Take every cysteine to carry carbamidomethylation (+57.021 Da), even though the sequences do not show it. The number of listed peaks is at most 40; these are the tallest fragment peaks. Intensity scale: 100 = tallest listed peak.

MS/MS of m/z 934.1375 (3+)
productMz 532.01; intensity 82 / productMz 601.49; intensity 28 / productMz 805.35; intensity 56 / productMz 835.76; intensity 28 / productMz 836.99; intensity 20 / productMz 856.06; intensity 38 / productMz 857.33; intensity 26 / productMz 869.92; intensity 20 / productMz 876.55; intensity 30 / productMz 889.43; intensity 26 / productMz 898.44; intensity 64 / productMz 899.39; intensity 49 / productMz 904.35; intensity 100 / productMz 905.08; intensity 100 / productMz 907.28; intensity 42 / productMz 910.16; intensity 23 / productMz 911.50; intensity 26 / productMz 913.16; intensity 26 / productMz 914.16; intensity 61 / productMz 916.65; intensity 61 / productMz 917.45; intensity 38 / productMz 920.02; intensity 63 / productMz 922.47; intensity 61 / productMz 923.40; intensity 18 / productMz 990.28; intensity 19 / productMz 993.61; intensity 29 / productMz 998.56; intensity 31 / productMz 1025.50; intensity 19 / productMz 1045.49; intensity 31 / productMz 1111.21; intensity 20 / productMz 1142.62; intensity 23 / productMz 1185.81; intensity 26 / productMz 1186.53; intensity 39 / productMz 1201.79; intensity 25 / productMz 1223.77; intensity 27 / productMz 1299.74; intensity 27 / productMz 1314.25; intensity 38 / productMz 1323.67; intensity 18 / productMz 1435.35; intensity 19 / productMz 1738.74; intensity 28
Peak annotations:
  532.01 y9++
  601.49 b11++
  805.35 y7
  835.76 y14++
  869.92 b15++
  904.35 y15++
  911.50 b16-H2O++
  993.61 b9
  998.56 b17++
  1025.50 y17++
  1185.81 b20++
  1201.79 b11
  1738.74 b15
Candidate peptides:
- SLHSLGRLEHAFCTETRPYNQGAR, probable, 90%
Modifications: only the fixed ones; Molecular formula: C119H186N40O37S; Mass error: +10.1 ppm; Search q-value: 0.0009; Protein: Methylthioribose-1-phosphate isomerase (MRI1, Q9BV20); Protein positions: 187-210; Measured neutral mass: 2799.391 Da

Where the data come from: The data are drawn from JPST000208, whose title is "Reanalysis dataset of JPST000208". The sample analysed here came from Homo sapiens. Recorded for this sample: material: cultured cells; health: colorectal cancer; mixed cell lines: SW480 (non-metastatic) and SW620 (metastatic). enzyme=trypsin. The instrument in this experiment was LTQ Orbitrap Velos. The fragment scans are low resolution (about ±0.5 m/z).